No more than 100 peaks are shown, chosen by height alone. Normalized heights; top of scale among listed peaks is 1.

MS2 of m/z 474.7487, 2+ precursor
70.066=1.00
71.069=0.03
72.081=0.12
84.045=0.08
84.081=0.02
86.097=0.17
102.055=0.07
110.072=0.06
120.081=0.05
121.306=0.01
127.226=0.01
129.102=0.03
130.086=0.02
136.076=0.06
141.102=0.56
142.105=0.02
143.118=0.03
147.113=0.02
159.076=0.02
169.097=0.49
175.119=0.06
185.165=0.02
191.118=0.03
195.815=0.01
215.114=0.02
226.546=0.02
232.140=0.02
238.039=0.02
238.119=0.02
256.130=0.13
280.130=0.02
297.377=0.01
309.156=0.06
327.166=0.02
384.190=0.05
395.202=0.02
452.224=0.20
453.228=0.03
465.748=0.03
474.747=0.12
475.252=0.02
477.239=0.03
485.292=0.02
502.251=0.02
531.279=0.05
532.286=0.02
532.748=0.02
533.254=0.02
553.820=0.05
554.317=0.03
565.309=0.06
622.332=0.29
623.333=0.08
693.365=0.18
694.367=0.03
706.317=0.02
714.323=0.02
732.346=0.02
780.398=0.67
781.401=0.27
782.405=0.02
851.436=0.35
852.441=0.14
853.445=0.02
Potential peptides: {"PASAGIGYGR": "near certain, 99%"}
Modifications: none | Error: +0.4 ppm | Bond coverage: 9 of 9 | Species: Homo sapiens
Peak labels: y(1) = 175.12, y(2) = 232.14, y(3) = 395.20, y(4) = 452.22, y(5) = 565.31, y(6) = 622.33, y(7) = 693.37, y(8) = 780.40, y(9) = 851.44, b(2) = 169.10, b(3) = 256.13, b(4) = 327.17, b(5) = 384.19, y(2)-17 = 215.11, b(3)-18 = 238.12, b(4)-18 = 309.16, a(2) = 141.10, parent-18^2 = 465.75, parent^2 = 474.75, AS internal = 159.08, immonium P = 70.07, immonium L/I = 86.10, immonium Y = 136.08, immonium P 13C = 71.07, a(2) 13C = 142.11, y(4) 13C = 453.23, parent^2 13C = 475.25, y(6) 13C = 623.33, y(7) 13C = 694.37, y(8) 13C = 781.40, y(8) 13C2 = 782.41, y(9) 13C = 852.44, y(9) 13C2 = 853.45

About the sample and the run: Species of origin: Homo sapiens. Conditions of this sample: run type: fraction series; strain: MHCC97H; material: cells; health: hepatocellular carcinoma; method: Q Exactive, data-dependent LC-MS/MS; fraction: fraction 13. Fragment ions were generated by HCD.